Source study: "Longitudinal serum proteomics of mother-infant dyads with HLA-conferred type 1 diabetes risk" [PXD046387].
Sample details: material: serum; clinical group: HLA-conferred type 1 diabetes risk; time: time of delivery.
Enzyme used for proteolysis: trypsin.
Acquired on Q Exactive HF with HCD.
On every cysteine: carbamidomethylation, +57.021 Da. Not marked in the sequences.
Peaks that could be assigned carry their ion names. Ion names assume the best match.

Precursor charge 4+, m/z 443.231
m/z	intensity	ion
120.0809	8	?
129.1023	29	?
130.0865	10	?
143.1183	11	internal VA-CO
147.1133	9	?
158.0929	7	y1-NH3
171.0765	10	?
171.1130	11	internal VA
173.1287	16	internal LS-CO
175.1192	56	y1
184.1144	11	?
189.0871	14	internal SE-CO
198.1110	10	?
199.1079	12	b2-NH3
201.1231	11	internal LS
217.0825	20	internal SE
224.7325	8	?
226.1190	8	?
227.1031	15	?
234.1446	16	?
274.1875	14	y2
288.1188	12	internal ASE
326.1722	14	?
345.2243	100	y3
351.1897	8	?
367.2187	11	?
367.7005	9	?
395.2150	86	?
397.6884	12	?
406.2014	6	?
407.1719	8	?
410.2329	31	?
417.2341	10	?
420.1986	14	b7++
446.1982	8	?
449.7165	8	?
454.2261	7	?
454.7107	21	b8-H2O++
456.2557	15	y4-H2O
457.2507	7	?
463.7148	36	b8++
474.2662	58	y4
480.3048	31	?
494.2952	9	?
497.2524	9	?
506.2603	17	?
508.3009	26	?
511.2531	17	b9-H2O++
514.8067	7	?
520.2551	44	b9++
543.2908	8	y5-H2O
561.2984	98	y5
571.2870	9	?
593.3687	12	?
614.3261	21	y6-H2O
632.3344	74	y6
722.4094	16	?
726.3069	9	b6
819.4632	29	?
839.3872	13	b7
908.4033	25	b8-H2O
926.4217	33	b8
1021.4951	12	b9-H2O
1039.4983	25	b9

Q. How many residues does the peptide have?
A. It has 16 residues.

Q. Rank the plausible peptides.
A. SKDHEELSLVASEAVR
Conf.: 0.99
Also possible: nothing close
Likely interfering peptide: RTHLPEVFLSK/3 at m/z 442.92, with y1 at 147.1133, y2 at 234.1446, b3 at 395.2150, y4 at 494.2952, b4 at 508.3009, y5 at 593.3687, y6 at 722.4094, y7 at 819.4632